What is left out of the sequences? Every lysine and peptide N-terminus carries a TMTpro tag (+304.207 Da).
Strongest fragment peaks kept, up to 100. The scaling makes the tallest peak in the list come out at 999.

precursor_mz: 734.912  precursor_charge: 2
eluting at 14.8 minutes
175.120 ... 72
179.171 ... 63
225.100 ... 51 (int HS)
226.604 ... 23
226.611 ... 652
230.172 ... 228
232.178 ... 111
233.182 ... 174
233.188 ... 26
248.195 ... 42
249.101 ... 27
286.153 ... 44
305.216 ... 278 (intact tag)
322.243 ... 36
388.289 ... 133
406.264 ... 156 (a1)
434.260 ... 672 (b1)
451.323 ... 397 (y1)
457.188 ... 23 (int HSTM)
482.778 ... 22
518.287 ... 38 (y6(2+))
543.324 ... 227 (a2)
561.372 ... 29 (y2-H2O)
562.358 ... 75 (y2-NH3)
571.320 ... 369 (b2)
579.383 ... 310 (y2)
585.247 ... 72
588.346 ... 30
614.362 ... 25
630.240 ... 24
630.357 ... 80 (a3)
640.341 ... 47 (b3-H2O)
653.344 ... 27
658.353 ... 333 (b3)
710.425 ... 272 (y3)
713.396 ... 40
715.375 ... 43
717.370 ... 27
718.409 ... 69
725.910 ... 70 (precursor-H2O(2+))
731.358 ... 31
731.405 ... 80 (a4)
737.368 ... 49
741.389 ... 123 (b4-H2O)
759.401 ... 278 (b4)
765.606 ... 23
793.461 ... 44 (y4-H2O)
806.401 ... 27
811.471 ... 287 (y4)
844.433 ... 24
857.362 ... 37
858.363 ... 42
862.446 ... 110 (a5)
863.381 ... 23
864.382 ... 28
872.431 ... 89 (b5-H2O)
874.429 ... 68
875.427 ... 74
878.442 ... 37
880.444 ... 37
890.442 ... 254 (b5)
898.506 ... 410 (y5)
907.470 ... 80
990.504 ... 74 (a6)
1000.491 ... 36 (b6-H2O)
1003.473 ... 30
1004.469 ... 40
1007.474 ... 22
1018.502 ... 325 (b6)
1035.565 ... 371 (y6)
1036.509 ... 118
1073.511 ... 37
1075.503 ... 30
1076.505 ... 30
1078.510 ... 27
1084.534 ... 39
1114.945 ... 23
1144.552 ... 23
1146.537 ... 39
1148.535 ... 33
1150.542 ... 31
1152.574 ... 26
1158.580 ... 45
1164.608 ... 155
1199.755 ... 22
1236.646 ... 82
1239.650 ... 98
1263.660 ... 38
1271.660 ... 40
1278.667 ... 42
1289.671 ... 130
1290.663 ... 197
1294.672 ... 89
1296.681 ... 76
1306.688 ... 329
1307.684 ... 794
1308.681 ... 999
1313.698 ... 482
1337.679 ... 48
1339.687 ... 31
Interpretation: EHSTMQK 0.99
Matched intensity: 46% | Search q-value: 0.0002 | Taxon: Mus musculus | Observed mass: 1467.809 Da

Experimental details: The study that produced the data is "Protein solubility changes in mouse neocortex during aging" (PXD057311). Taxon: Mus musculus. The study examines how protein solubility changes in mouse neocortex during aging, profiling the insoluble proteome (insolubilome) as a readout of proteostasis. Neocortex tissue fractions from mice of different ages were labelled with 18-plex TMT, pooled and fractionated, so every run contains all conditions. Conditions of this sample: run type: fraction series; material: neocortex; fraction: basic pH fraction 64. Digestion was done with trypsin. For these measurements the instrument was Orbitrap Exploris 480 and fragmentation was done by HCD.